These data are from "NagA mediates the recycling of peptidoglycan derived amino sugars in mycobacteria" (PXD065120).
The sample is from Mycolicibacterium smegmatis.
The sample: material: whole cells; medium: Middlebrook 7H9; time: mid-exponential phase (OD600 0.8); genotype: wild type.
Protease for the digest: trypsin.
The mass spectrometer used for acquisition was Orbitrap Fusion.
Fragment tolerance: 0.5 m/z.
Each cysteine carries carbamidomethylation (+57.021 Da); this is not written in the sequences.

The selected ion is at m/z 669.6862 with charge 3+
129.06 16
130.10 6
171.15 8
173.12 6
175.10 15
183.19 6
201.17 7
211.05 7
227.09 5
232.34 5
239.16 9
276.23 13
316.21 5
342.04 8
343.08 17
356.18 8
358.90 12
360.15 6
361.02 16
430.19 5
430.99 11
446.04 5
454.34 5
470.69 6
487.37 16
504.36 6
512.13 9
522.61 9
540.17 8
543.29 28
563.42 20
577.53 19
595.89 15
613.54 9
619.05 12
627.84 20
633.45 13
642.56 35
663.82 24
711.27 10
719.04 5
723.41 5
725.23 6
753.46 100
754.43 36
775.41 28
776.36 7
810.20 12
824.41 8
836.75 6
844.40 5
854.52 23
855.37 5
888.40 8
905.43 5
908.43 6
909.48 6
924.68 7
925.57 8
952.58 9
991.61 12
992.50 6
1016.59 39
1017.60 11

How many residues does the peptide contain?
Its length is 18 residues.

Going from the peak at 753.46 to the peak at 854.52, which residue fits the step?
The gap equals 101.06 and corresponds to threonine (T), which has a residue mass of 101.05.

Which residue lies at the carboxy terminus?
R, arginine.

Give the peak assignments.
y1 +R = 175.10; y5 = 543.29; y7 +PL = 753.46; y8 +T = 854.52; y9 +H = 991.61; b4 = 504.36; b7 +AAE = 775.41; b8 +I = 888.40; b9 +Q = 1016.59; b10^2+ +H = 577.53; b11^2+ +T = 627.84; y3-NH3 = 316.21; b2-NH3 = 211.05; p-H2O^3+ = 663.82; y7 isotope = 754.43; b7 isotope = 776.36; y8 isotope = 855.37; y9 isotope = 992.50; b9 isotope = 1017.60

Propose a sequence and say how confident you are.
{"AREM(+15.99)AAEIQHTPLPLTGR": "firm, 99%"}

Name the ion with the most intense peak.
Assignment for m/z 753.46: y7, i.e. the last 7 residues (PLPLTGR), charge 1+.

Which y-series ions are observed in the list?
y1, y5, y7, y8 and y9.